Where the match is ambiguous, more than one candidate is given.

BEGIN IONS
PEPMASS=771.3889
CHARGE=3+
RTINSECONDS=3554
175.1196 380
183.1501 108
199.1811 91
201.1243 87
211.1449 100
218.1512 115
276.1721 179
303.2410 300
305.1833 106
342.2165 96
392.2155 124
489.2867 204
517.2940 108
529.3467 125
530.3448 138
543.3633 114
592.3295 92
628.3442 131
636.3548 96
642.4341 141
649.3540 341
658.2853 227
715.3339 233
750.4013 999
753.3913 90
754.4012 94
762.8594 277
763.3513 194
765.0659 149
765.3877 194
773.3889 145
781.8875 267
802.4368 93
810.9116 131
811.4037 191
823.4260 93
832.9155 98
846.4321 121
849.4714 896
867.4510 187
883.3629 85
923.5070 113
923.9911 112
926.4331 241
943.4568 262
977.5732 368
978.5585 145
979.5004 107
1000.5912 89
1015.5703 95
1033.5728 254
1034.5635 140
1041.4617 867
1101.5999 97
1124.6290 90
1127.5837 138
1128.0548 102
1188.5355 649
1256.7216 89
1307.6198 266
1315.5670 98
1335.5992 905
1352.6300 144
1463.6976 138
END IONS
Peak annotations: 201.1243: y2-NH3, 218.1512: y2, 276.1721: int(FK), 305.1833: y3, 392.2155: y4, 489.2867: y10(2+), 592.3295: y6, 636.3548: y12(2+), 649.3540: y7, 750.4013: y8, 765.3877: precursor-H2O(3+), 781.8875: b14(2+), 811.4037: b8, 849.4714: y9, 926.4331: b9, 977.5732: y10, 1041.4617: b10, 1124.6290: y11, 1188.5355: b11, 1335.5992: b12, 1463.6976: b13
Peptide call: (pyro)-QGSTQGRLDDFFKVTGSLSSAK
Assignment confidence: confident
Modified residues: cyclisation to pyroglutamate on the N-terminus | Chemical formula: C100H158N28O35 | Error: +0.2 ppm | Matched intensity: 53% | Backbone bonds with an ion: 12 of 21 | Species: Homo sapiens | Stretches of unproven order: Q1-L8, S17-L18, A21-K22

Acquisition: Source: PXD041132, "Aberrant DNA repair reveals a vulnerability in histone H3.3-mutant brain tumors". The sample derives from Homo sapiens. The sample: strain: U2OS; material: cells (histone gel bands from total extract). Peptides were produced with trypsin as the protease. Data were collected with HCD fragmentation on Q Exactive HF.